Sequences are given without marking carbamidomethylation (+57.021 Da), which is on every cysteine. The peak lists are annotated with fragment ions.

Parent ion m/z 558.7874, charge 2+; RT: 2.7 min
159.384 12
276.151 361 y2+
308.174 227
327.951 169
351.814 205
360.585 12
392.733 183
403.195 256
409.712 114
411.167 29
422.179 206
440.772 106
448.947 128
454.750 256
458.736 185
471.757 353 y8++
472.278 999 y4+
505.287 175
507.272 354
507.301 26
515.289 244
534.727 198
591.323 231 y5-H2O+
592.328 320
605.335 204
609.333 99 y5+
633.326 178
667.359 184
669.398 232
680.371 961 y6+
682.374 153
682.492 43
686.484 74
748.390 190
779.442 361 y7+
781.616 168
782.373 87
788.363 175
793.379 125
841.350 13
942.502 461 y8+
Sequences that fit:
1. SSYVAHPVEK | high
Modified residues: none | Formula: C50H77N13O16 | Theoretical neutral mass: 1115.5611 Da | Precursor mass error: -0.8 ppm | Explained intensity: 42% | Bond coverage: 6 of 9 | Measured neutral mass: 1115.560 Da

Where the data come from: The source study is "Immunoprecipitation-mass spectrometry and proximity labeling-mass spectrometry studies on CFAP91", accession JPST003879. The sample was sourced from Mus musculus. Experimental condition: method: nanoLC-MS/MS, timsTOF Pro. The proteins were cleaved with trypsin.